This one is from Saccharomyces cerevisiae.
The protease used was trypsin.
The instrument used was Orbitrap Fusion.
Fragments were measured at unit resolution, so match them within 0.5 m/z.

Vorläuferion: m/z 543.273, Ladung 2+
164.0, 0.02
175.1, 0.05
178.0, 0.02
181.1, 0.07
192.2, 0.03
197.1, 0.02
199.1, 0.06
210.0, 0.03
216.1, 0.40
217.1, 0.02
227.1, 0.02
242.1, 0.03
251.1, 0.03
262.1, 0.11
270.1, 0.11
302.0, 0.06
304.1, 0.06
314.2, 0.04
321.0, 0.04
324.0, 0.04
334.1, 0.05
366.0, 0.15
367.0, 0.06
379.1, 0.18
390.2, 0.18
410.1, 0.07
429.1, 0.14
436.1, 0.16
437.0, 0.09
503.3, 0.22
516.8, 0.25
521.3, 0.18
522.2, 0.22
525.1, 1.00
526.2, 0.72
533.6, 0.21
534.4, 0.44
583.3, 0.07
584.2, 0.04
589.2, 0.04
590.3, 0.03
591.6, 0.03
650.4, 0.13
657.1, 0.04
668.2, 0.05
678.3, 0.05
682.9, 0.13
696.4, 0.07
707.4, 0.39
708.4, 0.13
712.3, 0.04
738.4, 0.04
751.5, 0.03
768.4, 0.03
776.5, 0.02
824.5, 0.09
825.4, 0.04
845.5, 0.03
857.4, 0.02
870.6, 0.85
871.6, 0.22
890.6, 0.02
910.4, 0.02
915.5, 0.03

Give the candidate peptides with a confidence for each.
SQYGFLQSR (very high, 99%)

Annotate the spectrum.
175.1 (y1), 262.1 (y2), 390.2 (y3), 503.3 (y4), 650.4 (y5), 707.4 (y6), 870.6 (y7), 216.1 (b2), 379.1 (b3), 436.1 (b4), 583.3 (b5), 696.4 (b6), 824.5 (b7), 199.1 (b2-17), 678.3 (b6-18), 534.4 (precursor-18^2+), 708.4 (y6 iso1), 825.4 (b7 iso1), 871.6 (y7 iso1)

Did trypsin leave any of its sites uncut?
Zero.

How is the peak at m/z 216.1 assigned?
m/z 216.1 represents b2, namely the first 2 residues (SQ), charge 1+.